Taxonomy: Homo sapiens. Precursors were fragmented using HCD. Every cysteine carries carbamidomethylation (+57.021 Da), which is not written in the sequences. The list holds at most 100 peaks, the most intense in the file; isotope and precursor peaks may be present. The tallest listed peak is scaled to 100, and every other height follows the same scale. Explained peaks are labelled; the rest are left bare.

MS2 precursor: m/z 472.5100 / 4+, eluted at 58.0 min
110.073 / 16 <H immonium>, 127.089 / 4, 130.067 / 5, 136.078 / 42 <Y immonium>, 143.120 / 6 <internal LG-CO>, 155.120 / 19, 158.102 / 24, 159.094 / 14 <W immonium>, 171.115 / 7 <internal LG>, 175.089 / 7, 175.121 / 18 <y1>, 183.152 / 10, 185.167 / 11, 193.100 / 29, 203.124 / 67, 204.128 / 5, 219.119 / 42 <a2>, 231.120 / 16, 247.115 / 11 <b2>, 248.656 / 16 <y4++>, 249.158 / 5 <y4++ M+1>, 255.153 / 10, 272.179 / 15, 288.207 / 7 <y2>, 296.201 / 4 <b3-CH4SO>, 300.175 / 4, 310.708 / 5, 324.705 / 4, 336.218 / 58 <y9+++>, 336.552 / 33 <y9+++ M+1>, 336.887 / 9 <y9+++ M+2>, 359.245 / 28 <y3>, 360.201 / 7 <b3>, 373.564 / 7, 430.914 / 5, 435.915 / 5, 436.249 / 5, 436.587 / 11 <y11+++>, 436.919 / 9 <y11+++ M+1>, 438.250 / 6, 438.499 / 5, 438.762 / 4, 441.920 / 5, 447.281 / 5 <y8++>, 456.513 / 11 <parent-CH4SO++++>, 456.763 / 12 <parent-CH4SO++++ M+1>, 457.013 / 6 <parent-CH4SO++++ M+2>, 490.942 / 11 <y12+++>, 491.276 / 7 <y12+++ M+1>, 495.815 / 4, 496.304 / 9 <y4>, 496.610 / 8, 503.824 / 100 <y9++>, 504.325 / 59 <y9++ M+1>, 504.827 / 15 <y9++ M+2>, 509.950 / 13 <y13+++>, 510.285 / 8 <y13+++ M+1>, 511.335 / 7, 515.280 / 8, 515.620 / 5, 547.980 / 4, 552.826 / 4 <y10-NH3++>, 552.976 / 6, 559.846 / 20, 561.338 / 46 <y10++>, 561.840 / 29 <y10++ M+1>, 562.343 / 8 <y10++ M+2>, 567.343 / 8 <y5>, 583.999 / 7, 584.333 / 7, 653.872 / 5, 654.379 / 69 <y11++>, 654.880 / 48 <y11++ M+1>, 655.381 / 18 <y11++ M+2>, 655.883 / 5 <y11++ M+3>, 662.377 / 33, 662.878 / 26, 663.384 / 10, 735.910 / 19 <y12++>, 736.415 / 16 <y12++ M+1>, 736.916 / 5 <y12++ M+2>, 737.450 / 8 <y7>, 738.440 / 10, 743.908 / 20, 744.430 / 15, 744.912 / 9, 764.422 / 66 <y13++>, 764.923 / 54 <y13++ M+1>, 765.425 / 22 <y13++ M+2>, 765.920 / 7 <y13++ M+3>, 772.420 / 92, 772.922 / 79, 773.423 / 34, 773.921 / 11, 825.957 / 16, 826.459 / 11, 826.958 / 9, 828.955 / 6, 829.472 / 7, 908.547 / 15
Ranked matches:
* M[+15.9949]VLGYWDIRGLAHAIR | high
Mods: oxidation on M1
Molecular formula: C86H135N25O21S
Theoretical neutral mass: 1885.9985 Da
Mass error: +6.6 ppm
Source protein: Glutathione S-transferase Mu 3 (GSTM3, P21266)
Taxon: Homo sapiens
Precursor neutral mass: 1886.011 Da
Order not shown by the fragments: M1-V2, G10-L11